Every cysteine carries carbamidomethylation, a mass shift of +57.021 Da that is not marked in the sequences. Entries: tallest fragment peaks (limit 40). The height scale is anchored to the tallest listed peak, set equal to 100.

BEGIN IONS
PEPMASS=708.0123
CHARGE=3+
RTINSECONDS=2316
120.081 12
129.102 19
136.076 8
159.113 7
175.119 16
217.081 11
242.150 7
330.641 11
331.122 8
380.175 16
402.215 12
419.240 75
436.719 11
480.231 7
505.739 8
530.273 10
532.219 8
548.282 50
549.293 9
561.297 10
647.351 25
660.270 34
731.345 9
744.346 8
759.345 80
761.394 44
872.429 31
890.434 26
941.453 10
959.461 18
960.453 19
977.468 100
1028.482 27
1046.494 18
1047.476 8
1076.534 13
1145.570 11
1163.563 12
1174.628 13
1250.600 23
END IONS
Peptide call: KGCGEQVLSSVSENVEPFR
How sure: 0.99
Share of listed intensity explained: 86%; Observed mass: 2121.015 Da; Stretches of unproven order: K1-E5, P17-F18
Identified fragments:
ion	m/z
Imm-F	120.081
y1+	175.119
int SE	217.081
b6++	330.641
int SEN	331.122
b7++	380.175
y3-NH3+	402.215
y3+	419.240
b8++	436.719
b9++	480.231
y4-H2O+	530.273
b5+	532.219
y4+	548.282
y5+	647.351
b6+	660.270
a7+	731.345
b7+	759.345
y6+	761.394
b8+	872.429
y7+	890.434
b9-H2O+	941.453
b9+	959.461
y8+	977.468
b10-H2O+	1028.482
b10+	1046.494
y9+	1076.534
b11+	1145.570
y10+	1163.563
y11+	1250.600

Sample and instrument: Conditions of this sample: run type: standard. Frag. method: HCD. No biological sample was used; the peptides were synthesised.